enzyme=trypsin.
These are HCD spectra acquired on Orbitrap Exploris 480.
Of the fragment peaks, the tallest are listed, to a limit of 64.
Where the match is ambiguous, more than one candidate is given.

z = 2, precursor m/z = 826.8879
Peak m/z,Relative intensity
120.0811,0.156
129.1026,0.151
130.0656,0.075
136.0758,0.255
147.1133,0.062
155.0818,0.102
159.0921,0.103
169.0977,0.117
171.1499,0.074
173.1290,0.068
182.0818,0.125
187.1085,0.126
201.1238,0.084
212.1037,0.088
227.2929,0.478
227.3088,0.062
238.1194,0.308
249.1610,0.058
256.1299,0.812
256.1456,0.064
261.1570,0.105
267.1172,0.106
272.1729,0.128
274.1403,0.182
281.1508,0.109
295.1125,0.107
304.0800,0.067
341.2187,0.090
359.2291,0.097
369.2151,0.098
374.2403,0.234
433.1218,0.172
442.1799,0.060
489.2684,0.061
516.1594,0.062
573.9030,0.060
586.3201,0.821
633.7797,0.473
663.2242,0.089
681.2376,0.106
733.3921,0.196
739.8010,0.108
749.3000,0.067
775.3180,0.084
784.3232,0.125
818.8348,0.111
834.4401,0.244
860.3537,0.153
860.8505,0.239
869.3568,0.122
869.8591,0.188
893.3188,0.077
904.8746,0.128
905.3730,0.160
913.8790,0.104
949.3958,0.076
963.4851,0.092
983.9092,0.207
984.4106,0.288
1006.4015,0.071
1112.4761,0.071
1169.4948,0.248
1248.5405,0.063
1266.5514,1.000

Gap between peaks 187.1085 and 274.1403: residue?
The gap comes to 87.0318. The residue that fits is serine (S), residue mass 87.0320.

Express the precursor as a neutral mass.
The calculation (m/z − 1.00728) × 2 returns 1651.761 Da.

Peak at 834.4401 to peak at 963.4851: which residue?
Peak-to-peak difference 129.0450; matches glutamate (E), residue mass 129.0426.

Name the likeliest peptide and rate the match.
VSSLPGC[Methylthio]ETFPDLGGK - very high

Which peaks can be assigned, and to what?
120.0811 -> immonium F, 129.1026 -> y1-H2O, 147.1133 -> y1, 155.0818 -> internal PG, 169.0977 -> b2-H2O, 173.1290 -> internal SL-CO, 187.1085 -> b2, 201.1238 -> internal SL, 256.1299 -> b3-H2O, 261.1570 -> y3, 274.1403 -> b3, 304.0800 -> internal PGC[Methylthio], 369.2151 -> b4-H2O, 374.2403 -> y4, 433.1218 -> internal PGC[Methylthio]E, 489.2684 -> y5, 586.3201 -> y6, 633.7797 -> y12^2+, 681.2376 -> internal PGC[Methylthio]ETF, 733.3921 -> y7, 834.4401 -> y8, 963.4851 -> y9, 1112.4761 -> y10, 1169.4948 -> y11, 1248.5405 -> y12-H2O, 1266.5514 -> y12